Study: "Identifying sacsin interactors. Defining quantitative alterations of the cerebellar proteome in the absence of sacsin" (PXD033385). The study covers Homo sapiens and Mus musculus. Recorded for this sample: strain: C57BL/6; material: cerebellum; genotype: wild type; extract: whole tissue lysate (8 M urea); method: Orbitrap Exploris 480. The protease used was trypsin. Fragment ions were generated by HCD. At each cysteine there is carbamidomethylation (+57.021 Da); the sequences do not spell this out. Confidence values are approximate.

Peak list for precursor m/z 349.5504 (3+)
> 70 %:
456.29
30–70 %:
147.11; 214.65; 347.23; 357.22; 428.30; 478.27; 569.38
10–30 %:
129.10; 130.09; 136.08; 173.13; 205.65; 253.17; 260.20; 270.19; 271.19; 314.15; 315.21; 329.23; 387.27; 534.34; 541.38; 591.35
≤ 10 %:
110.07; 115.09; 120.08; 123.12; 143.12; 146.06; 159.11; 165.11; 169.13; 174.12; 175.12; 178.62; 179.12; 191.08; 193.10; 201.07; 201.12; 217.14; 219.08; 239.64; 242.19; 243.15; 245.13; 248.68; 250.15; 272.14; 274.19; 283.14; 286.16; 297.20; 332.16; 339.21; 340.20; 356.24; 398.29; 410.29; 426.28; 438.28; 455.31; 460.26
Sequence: LRSVLMSLK 99%
Modifications: none | Elemental formula: C46H87N13O12S | Monoisotopic mass: 1045.6318 Da | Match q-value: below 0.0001 | Observed mass: 1045.629 Da | Stretches of unproven order: L1-R2
Peak annotations:
ion	m/z
y1	147.11
y2	260.20
y3	347.23
y3^2	174.12
y4	478.27
y4^2	239.64
y5	591.35
b2	270.19
b3	357.22
b3^2	179.12
b4	456.29
b5	569.38
y1-18	129.10
y1-17	130.09
y2-18	242.19
y3-18^2	165.11
y4-18	460.26
b2-17	253.17
b3-18	339.21
b3-17	340.20
b4-18	438.28
a3	329.23
a4	428.30
a5	541.38
int SL-28	173.13
int MS-28	191.08
int MS-18	201.07
int SL	201.12
int LM-28	217.14
int MS	219.08
int LM	245.13
int LMS-18	314.15
int LMS	332.16